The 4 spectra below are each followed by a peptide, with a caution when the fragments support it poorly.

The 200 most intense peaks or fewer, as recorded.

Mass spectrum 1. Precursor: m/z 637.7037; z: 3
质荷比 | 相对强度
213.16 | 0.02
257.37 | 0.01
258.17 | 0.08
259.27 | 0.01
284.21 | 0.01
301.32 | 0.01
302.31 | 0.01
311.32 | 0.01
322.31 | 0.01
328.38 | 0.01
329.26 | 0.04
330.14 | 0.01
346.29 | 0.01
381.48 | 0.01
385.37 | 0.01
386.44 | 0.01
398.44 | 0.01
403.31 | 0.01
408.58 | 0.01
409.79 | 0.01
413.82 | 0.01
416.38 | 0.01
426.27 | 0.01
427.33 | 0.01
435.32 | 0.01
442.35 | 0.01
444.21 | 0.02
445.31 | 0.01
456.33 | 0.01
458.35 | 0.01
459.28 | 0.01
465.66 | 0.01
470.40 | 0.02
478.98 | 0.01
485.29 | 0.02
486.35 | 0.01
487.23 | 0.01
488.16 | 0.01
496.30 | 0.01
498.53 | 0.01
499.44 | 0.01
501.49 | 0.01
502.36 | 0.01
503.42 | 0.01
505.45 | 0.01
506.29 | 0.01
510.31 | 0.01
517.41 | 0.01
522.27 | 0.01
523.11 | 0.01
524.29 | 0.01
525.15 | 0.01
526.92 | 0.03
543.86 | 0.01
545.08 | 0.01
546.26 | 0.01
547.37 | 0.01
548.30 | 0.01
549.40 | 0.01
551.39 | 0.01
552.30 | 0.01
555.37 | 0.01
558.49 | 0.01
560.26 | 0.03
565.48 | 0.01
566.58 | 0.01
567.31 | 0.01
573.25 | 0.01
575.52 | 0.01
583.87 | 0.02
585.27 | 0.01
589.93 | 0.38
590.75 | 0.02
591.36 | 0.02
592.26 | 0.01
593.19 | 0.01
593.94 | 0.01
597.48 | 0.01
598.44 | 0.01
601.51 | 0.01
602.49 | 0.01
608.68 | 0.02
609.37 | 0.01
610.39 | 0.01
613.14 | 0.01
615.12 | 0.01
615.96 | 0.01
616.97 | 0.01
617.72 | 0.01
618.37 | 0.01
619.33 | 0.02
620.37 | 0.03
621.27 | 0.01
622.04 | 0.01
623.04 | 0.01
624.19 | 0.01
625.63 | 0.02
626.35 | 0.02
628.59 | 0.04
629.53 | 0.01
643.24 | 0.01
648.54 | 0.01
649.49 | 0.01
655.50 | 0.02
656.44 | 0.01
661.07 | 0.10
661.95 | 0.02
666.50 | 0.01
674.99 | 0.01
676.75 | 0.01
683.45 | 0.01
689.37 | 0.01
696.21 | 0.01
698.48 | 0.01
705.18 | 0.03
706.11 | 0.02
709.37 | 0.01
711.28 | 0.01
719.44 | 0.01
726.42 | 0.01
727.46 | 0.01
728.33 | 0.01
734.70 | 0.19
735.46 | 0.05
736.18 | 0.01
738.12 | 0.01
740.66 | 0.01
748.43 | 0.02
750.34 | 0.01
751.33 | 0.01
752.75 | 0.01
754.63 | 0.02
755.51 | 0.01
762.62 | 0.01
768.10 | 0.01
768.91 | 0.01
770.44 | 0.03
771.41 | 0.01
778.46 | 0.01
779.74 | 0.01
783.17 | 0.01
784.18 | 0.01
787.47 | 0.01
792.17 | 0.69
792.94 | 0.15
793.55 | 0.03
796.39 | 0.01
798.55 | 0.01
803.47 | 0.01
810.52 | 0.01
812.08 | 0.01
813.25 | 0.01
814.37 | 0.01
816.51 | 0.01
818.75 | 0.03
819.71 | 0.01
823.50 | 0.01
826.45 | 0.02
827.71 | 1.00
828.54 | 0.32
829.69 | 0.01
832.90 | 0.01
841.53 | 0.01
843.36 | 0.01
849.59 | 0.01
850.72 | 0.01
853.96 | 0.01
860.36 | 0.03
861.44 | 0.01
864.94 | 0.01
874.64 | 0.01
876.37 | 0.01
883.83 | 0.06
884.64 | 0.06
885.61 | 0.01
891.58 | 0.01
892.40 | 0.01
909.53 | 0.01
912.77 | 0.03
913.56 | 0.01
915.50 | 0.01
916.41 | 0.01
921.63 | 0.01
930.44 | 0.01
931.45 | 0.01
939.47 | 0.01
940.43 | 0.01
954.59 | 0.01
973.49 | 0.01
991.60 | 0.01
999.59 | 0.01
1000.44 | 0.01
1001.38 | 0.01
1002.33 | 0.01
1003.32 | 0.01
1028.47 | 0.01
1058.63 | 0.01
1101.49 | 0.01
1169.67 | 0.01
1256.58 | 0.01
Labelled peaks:
655.50 → y6
770.44 → y7 +N[+0.9840]
661.07 → y12(2+)
734.70 → y13(2+) +F
792.17 → y14(2+) +D
827.71 → y15(2+) +A
589.93 → y16(3+) +L
912.77 → y17(2+) +G
329.26 → b4
444.21 → b5 +D
591.36 → b6 +F
445.31 → b5 iso1
592.26 → b6 iso1
656.44 → y6 iso1
771.41 → y7 iso1
Best hit: SGLADFPQVLLN[+0.9840]GIPLKK (90%)
Mods: deamidation on N12
Mass error: +0.8 ppm

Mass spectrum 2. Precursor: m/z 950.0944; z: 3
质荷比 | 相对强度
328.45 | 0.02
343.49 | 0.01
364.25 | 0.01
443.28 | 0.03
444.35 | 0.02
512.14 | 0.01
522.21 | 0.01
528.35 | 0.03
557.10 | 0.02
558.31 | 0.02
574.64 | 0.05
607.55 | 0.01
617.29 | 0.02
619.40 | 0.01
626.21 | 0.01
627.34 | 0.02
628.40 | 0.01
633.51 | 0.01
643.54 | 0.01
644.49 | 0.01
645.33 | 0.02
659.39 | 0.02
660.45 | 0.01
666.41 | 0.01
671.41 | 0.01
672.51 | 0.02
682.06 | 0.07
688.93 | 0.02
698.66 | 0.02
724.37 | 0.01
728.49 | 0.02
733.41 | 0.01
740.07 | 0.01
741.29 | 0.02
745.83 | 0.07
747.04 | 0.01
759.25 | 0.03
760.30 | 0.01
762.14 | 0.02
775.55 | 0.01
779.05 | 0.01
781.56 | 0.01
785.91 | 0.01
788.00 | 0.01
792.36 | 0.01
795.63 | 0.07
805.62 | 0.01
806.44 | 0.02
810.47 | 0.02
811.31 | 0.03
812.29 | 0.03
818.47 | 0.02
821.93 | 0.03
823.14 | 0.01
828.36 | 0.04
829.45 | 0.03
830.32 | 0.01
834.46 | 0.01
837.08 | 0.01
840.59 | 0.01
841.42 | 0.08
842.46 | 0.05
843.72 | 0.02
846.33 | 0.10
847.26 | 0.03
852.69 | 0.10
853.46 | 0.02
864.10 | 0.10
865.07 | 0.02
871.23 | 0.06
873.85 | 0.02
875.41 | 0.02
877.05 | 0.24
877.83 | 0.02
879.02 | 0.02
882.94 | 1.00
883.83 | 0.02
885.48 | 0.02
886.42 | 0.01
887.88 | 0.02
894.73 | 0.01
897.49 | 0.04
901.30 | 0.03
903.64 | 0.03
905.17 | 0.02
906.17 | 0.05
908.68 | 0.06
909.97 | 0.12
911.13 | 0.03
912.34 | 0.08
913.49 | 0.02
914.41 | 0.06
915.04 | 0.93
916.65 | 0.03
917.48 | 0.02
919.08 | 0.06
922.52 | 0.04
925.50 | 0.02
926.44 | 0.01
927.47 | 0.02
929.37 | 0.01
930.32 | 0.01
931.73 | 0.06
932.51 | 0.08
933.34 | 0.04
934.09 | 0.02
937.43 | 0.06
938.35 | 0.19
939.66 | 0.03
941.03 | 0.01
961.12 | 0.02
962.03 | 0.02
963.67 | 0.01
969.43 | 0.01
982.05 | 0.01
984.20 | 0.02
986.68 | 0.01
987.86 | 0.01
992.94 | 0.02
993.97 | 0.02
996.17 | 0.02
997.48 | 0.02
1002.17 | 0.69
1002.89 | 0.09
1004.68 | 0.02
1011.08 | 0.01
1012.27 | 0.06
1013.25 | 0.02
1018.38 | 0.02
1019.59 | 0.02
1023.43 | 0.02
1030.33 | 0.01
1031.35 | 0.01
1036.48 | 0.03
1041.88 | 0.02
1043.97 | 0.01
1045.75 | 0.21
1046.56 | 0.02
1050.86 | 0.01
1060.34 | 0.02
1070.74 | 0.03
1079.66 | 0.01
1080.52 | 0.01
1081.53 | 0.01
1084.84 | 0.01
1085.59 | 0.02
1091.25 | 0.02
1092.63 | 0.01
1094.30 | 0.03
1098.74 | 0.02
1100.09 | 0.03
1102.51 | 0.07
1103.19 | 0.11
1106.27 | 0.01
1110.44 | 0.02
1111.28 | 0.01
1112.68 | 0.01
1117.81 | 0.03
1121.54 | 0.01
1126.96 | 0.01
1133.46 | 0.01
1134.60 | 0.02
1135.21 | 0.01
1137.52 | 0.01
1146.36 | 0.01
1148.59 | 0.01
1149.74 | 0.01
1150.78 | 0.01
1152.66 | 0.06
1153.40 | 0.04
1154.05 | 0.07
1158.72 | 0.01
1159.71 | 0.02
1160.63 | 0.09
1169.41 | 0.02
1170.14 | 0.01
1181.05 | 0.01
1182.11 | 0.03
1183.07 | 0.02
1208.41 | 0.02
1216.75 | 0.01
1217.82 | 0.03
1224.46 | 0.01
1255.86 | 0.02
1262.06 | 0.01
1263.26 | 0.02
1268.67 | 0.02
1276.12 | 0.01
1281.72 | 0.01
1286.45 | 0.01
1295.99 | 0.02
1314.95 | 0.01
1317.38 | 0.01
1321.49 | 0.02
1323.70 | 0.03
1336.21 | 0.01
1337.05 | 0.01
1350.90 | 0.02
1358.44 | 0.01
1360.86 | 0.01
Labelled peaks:
528.35 → y5
841.42 → y8 +PTD
912.34 → y9 +A
682.06 → y13(2+)
795.63 → y15(2+) +VQ
852.69 → y16(2+) +N[+0.9840]
909.97 → y17(2+) +N
1002.17 → y19(2+) +PS
1045.75 → y20(2+) +S
1102.51 → y21(2+) +N
1323.70 → y25(2+)
882.94 → y25(3+)
759.25 → b7
846.33 → b8 +S
760.30 → b7 iso1
842.46 → y8 iso1
847.26 → b8 iso1
913.49 → y9 iso1
Best hit: DSPDDDNSPSNN[+0.9840]VQTIHVAPTDNAAPR (50%); or DSPDDDNSPSN[+0.9840]NVQTIHVAPTDNAAPR (40%)
The peaks do not settle the modification site.

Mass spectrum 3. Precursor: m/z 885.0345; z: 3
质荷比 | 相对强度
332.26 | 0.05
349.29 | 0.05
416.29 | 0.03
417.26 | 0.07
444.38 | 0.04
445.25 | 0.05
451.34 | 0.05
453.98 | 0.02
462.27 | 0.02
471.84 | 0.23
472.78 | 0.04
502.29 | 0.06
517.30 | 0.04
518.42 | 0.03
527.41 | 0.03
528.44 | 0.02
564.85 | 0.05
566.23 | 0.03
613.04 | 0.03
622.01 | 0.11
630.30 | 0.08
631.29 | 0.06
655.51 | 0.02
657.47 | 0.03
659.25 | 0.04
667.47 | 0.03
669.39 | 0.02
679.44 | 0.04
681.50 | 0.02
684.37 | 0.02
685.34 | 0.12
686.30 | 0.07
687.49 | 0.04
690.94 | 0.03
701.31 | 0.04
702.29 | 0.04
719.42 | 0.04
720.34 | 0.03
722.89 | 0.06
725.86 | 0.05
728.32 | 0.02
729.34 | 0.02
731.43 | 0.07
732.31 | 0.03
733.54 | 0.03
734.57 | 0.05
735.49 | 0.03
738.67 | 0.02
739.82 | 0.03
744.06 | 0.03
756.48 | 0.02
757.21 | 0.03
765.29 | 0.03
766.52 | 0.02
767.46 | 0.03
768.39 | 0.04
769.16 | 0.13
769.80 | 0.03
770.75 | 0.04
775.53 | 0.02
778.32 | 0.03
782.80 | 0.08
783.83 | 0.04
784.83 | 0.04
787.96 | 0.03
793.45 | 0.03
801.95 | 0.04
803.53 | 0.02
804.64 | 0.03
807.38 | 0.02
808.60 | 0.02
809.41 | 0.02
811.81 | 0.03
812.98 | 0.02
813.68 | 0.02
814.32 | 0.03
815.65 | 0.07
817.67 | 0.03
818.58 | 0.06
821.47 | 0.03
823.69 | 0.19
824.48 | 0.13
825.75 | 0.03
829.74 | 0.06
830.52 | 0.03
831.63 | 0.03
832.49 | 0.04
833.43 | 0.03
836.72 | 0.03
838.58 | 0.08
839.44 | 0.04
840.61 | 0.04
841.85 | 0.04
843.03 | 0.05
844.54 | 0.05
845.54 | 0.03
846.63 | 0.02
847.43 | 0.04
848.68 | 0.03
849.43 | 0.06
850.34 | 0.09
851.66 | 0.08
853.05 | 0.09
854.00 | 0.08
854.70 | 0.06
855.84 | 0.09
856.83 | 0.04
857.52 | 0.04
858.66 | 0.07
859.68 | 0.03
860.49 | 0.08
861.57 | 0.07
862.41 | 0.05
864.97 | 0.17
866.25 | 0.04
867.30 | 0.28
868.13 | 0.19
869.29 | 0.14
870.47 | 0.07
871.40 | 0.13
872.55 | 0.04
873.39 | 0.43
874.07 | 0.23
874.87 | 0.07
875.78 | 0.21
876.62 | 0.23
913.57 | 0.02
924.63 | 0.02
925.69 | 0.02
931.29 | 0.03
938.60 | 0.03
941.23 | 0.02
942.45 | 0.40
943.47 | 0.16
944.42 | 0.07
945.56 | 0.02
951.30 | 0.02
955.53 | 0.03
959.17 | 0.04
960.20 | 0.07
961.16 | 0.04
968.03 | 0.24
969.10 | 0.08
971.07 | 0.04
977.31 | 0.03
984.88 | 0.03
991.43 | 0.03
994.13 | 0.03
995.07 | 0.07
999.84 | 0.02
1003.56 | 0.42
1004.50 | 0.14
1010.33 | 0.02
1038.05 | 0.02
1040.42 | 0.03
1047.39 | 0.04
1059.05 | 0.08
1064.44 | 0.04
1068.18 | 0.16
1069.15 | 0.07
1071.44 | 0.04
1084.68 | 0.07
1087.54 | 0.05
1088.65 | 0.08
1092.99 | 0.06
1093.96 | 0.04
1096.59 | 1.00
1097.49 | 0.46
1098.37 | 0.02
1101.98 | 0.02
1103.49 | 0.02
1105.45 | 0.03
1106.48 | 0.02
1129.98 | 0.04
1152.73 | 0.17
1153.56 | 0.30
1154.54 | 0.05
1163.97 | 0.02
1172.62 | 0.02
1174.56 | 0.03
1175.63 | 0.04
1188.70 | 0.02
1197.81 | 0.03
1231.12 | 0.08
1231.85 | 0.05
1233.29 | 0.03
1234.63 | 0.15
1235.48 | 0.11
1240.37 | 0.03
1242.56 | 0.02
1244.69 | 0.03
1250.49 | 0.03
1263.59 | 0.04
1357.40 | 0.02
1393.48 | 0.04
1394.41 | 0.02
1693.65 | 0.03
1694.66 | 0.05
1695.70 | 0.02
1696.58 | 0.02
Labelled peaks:
451.34 → y3 +YIR
685.34 → y5 +PH
942.45 → y7 +PC[+57.0215]
471.84 → y7(2+)
1071.44 → y8 +E
968.03 → y15(2+)
1003.56 → y16(2+) +A
1068.18 → y17(2+) +E
1096.59 → y18(2+) +G
1152.73 → y19(2+) +I
769.16 → y19(3+)
1234.63 → y20(2+) +Y
462.27 → b4
719.42 → b7 +GEA
1059.05 → y17-H2O(2+)
630.30 → b6-H2O
782.80 → b14-H2O(2+)
823.69 → y13(2+) or y20(3+)
686.30 → y5 iso1
943.47 → y7 iso1
Best hit: QGYIGEAC[+57.0215]QC[+57.0215]ENN[+0.9840]GEPC[+57.0215]PHYIR (70%); or QGYIGEAC[+57.0215]QC[+57.0215]EN[+0.9840]NGEPC[+57.0215]PHYIR (25%)
The peaks do not settle the modification site.
Source protein: Deleted in malignant brain tumors 1 protein (A0A8W8NNA0)

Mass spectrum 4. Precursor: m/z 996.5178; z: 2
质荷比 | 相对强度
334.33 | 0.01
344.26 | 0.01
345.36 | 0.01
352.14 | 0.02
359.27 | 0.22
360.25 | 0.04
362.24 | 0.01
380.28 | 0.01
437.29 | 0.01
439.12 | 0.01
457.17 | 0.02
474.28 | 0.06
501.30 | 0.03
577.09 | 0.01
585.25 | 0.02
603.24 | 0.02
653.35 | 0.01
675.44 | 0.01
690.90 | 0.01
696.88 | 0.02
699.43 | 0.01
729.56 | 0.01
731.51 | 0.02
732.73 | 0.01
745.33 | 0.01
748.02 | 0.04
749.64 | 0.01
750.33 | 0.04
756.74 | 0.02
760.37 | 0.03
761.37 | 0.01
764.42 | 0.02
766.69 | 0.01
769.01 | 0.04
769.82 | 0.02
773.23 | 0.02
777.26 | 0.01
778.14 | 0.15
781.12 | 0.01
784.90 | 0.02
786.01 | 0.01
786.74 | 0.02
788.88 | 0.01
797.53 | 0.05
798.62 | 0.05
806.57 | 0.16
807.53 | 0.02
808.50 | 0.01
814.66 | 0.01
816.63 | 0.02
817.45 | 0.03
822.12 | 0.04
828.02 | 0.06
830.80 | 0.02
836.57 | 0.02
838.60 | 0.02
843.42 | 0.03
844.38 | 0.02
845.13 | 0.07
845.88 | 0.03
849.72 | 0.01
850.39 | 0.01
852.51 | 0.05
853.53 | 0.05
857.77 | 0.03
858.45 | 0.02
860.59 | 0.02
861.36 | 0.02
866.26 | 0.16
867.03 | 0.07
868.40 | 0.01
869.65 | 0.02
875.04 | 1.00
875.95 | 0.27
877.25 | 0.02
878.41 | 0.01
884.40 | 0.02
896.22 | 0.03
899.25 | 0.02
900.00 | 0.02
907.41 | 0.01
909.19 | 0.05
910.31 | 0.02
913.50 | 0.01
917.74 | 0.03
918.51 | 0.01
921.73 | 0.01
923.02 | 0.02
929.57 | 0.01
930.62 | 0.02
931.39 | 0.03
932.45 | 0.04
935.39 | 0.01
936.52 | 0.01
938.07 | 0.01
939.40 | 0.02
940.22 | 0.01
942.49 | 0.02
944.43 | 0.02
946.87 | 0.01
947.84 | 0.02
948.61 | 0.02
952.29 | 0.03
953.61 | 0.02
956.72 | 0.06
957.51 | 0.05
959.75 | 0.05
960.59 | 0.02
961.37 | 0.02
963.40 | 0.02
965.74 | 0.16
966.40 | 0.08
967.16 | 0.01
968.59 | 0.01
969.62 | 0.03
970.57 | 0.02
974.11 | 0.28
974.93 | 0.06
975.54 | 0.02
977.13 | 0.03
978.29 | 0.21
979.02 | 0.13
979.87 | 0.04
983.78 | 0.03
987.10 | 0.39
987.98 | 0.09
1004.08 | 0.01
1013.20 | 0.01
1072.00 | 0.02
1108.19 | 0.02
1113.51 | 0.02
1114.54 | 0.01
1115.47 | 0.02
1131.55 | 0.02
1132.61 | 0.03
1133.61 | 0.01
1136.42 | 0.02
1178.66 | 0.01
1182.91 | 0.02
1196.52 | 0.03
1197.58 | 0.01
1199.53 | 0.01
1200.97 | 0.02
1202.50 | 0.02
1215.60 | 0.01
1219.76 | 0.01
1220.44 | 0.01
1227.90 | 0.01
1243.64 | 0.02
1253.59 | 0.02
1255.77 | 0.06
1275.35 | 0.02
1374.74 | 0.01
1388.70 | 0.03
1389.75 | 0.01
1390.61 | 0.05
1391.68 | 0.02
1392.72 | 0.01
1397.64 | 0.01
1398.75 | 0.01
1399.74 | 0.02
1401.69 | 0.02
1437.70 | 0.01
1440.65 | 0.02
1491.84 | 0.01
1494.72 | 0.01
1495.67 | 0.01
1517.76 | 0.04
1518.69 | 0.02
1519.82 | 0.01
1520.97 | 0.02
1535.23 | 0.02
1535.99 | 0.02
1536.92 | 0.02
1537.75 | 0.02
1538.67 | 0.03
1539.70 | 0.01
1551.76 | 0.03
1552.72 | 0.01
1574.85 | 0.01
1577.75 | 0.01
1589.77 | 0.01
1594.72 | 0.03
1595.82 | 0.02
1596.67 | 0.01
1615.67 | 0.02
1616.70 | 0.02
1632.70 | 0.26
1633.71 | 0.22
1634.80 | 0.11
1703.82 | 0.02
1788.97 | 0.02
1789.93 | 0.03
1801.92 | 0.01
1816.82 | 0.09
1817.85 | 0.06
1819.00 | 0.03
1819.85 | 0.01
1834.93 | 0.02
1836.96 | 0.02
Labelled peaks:
359.27 → y3 +AIR
474.28 → y4 +D
778.14 → y14(2+)
806.57 → y15(2+) +G
875.04 → y16(2+) +H
931.39 → b9
1388.70 → b13
1517.76 → b14 +E
1632.70 → b15 +D
1816.82 → b17 +AI
585.25 → y5-H2O
1594.72 → y15-NH3
1788.97 → a17
987.10 → precursor-H2O(2+)
360.25 → y3 iso1
1389.75 → b13 iso1
1518.69 → b14 iso1
1595.82 → y15-NH3 iso1
1633.71 → b15 iso1
1817.85 → b17 iso1
Best hit: LEHGPPTQATVTREDAIR via the M+1 peak (95%)
Mods: none

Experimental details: Derived from Magallana gigas. The digestion used trypsin. Fragment masses are of low resolution, good to about 0.5 m/z.